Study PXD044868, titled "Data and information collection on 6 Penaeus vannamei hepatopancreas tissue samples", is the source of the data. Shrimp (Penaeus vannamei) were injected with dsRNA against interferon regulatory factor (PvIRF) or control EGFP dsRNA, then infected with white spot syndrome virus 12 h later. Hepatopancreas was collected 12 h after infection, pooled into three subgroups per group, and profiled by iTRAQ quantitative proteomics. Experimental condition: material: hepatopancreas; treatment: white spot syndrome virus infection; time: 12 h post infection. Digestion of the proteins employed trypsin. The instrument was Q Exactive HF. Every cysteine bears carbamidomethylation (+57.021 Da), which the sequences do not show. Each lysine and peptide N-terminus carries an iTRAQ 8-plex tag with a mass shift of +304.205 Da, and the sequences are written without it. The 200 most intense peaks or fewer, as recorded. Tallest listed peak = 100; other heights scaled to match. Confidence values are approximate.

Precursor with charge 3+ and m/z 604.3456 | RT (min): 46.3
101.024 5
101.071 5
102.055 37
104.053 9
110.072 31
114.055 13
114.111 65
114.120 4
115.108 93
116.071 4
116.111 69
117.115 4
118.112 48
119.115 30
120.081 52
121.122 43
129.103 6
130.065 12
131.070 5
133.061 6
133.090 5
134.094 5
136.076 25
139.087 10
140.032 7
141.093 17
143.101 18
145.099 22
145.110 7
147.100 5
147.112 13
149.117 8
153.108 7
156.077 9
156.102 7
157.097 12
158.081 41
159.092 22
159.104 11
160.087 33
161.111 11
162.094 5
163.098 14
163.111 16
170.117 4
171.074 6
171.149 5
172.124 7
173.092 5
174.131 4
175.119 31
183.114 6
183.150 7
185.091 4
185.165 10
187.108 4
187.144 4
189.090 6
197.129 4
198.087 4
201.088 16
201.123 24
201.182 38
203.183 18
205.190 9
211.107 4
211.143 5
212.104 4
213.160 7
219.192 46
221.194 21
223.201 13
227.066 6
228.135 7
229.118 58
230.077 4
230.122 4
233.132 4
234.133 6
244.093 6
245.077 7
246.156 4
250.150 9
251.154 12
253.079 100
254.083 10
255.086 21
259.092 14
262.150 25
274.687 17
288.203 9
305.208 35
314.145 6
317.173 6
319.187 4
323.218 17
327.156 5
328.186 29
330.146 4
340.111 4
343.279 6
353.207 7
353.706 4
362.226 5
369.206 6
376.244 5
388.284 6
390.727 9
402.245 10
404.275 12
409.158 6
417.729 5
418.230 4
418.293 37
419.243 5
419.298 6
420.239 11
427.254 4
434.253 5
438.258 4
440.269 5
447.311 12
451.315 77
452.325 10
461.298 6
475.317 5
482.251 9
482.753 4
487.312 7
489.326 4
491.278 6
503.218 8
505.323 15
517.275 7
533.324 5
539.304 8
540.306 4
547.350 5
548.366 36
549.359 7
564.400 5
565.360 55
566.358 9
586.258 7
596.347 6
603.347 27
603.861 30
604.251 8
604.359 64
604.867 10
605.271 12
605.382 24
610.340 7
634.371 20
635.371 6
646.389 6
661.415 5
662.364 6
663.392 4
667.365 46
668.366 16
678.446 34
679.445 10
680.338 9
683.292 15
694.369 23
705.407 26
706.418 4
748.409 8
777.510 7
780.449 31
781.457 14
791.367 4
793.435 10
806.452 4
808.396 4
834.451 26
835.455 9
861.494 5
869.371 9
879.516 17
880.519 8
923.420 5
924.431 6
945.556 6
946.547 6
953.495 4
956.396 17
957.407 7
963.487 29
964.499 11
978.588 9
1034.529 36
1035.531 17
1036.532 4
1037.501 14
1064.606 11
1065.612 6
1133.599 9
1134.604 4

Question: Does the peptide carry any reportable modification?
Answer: None to report.

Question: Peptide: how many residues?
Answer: Length: 11 residues.

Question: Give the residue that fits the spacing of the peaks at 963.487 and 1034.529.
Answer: Subtraction gives 71.042, which matches the residue mass of alanine (A) (71.037).

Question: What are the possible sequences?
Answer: LSEAEEAVLNK
Posterior probability: 0.99

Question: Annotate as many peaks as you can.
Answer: 451.315 is y1 +K, 565.360 is y2 +N, 678.446 is y3 +L, 777.510 is y4 +V, 418.293 is b1 +L, 505.323 is b2 +S, 634.371 is b3 +E, 705.407 is b4 +A, 834.451 is b5 +E, 963.487 is b6 +E, 1034.529 is b7 +A, 1133.599 is b8 +V, 547.350 is y2-H2O, 661.415 is y3-NH3, 487.312 is b2-H2O, 806.452 is a5, 102.055 is Imm-E, 114.111 is tag reporter, 114.120 is tag reporter, 115.108 is tag reporter, 116.111 is tag reporter, 117.115 is tag reporter, 118.112 is tag reporter, 119.115 is tag reporter, 121.122 is tag reporter, 419.298 is b1 isotope, 566.358 is y2 isotope, 635.371 is b3 isotope, 679.445 is y3 isotope, 835.455 is b5 isotope, 964.499 is b6 isotope, 1035.531 is b7 isotope, 1036.532 is b7 2nd isotope, 1134.604 is b8 isotope

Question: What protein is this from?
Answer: 40S ribosomal protein S8 (C7M84_021832, A0A3R7Q994), residues 129 to 139.

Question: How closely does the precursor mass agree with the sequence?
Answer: Since the calculated m/z is 604.3505, the error works out to -8.2 ppm.

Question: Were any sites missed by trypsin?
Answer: The peptide contains none.